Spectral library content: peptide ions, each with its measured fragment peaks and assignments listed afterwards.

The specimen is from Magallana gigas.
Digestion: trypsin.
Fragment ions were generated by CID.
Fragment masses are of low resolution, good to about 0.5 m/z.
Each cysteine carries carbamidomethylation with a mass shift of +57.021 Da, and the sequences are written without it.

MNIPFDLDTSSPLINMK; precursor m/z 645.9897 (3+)
246.16 9 b2
358.43 11 y6++
359.29 13 b3
392.40 8 y3
401.69 4
496.05 3
505.32 5 y4
515.50 4
524.19 10 b9++
524.94 3
549.90 11
559.09 16 b10-H2O++
587.44 4
588.45 6
589.58 4
593.09 6
593.94 7
600.58 5
601.44 5
602.50 30 b11-H2O++
603.44 6
609.70 3
610.69 6
611.44 10 b11++
613.84 4
618.31 6
619.40 4
623.62 4
625.84 3
627.65 9
628.52 25
629.37 6
630.43 6
631.60 4
634.31 100
635.23 5
637.14 16
638.00 7
715.52 42 y6
716.55 16
718.44 5 b6
732.52 7
733.53 3
771.69 18
772.74 6
773.62 6
779.72 4
780.70 32 y14-H2O++
781.47 5
784.29 3
789.69 27 y14++
790.45 4
800.67 5
802.49 13 y7
803.52 5
831.55 5 b7
833.67 7
837.14 11 y15-H2O++
845.27 5
846.19 6 y15++
889.54 6 y8
894.24 4
895.27 5
896.18 3
Estimated confidence: 0.99

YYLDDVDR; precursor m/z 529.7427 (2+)
171.18 1
175.11 1
217.08 2
237.15 2
244.20 2
290.25 2
294.25 1
299.21 45 a2
300.21 6
327.19 33 b2
328.21 5
366.68 1
389.33 3 y3
395.29 1
430.19 1
440.24 7 b3
441.27 2 b3 13C
472.40 2
480.17 1
485.13 1
491.20 1
502.18 1
504.22 6 y4
505.25 2 y4 13C
506.94 3
507.99 2
508.87 1
510.05 1
511.04 2
512.03 4
512.92 1
514.32 1
517.26 2
518.28 1
520.37 27
521.26 8
555.22 3 b4
556.26 1 b4 13C
574.24 1
611.06 1
619.23 29 y5
620.28 9 y5 13C
640.37 1
642.39 1
658.63 2
661.34 2
662.26 1
670.37 2 b5
687.02 1
708.43 1
732.37 100 y6
733.35 27 y6 13C
754.37 1
774.47 2
793.43 3
815.56 2
841.36 9
842.34 4
843.35 2
884.33 1
894.39 1
895.36 5 y7
896.43 2 y7 13C
Estimated confidence: 0.99

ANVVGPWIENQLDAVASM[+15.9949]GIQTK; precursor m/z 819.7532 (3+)
376.27 21 y3
532.28 14
546.27 28 y5
656.23 15
693.46 23 y6
719.07 26 b13++
746.18 20
753.04 31
754.32 27 b14++
755.12 18
776.62 16
780.43 36 y7
781.46 17 y7 13C
784.49 43
785.31 16
789.36 19
790.72 23
791.63 21
792.75 55
793.70 30
798.76 23
801.44 39
802.49 54
803.70 31
804.57 28
808.11 33
810.60 19
839.68 18 b16++
848.17 15
851.38 55 y8
852.44 22 y8 13C
890.89 19
902.20 81
938.58 14
939.75 26
947.82 17
958.35 17
977.82 15
985.16 25 b19++
986.21 28
999.80 25
1000.68 33
1005.76 14
1008.77 27
1009.60 41
1021.69 23 y10
1022.83 22
1027.80 15
1028.71 61
1029.61 28
1037.73 100 y19++
1038.51 32
1041.78 40 b20++
1042.56 27
1073.55 14
1078.27 35
1079.07 19
1087.29 43 y20++
1105.82 24 b21++
1114.67 20
1116.62 45
1136.50 16 y11 or y21++
1144.29 15
1156.67 29
Estimated confidence: 0.99